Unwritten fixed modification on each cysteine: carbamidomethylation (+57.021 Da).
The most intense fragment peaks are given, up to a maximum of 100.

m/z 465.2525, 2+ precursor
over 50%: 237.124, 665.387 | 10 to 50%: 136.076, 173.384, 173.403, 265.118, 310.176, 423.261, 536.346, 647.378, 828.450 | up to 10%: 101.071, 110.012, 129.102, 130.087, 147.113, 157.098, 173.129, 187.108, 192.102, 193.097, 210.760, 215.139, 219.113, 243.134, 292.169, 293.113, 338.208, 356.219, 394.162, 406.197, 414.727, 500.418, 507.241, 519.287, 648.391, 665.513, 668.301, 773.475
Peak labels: [(147.113, "y1"), (310.176, "y2"), (423.261, "y3"), (536.346, "y4"), (665.387, "y5"), (828.450, "y6"), (414.727, "y6^2"), (265.118, "b2"), (394.162, "b3"), (507.241, "b4"), (129.102, "y1-18"), (130.087, "y1-17"), (647.378, "y5-18"), (237.124, "a2"), (215.139, "int(EI-28)"), (243.134, "int(EI)"), (293.113, "int(YE)"), (338.208, "int(EII-18)"), (356.219, "int(EII)"), (406.197, "int(YEI)"), (136.076, "immonium Y")]
Rank 1: TYEIIYK
Confidence in the match: secure
Molecular formula: C45H68N8O13
Bond coverage: 6 of 6
Precursor neutral mass: 928.490 Da
Order not fixed by the main ion series: none

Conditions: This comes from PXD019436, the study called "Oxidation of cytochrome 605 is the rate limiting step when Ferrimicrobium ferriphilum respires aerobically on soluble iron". Sample species: Ferrimicrobium acidiphilum DSM 19497. Sample conditions: run type: fraction series; strain: DSM 19497; material: cells; fraction: basic reverse phase fraction 06. Digestion enzyme: trypsin. The spectra come from Orbitrap Fusion, and fragmentation was by HCD.